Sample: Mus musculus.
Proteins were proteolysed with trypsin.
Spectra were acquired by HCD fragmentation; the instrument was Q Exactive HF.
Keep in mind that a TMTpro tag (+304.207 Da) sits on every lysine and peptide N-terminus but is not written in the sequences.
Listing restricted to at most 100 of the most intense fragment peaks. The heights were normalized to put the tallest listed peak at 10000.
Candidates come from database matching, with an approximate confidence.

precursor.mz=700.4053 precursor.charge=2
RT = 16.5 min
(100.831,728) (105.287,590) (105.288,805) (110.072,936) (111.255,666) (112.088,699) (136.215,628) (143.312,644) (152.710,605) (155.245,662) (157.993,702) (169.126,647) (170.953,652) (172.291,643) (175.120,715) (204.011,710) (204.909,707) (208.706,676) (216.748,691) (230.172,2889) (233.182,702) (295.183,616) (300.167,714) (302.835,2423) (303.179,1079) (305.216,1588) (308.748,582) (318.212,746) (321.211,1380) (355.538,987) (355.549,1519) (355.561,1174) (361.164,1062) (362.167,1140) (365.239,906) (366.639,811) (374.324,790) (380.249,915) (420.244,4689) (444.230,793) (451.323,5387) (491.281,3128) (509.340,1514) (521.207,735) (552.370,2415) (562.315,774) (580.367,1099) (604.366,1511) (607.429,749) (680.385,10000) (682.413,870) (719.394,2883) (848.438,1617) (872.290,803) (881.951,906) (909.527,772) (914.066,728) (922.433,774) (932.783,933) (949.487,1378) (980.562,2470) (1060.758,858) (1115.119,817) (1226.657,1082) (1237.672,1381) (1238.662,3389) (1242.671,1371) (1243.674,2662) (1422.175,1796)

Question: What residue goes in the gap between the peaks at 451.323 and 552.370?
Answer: The match is threonine (T): gap 101.047, residue mass 101.048.

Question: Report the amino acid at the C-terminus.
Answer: Lysine, written K.

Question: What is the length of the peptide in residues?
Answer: Its length is 7 residues.

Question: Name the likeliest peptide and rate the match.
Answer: DAIDETK
ID confidence: 0.98

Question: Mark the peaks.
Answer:
whole tag	305.216
b1	420.244
y1	451.323
b2	491.281
y2	552.370
b3	604.366
b4	719.394
b5	848.438
y5	909.527
b6	949.487
y6	980.562

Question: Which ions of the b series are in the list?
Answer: b1, b2, b3, b4, b5 and b6.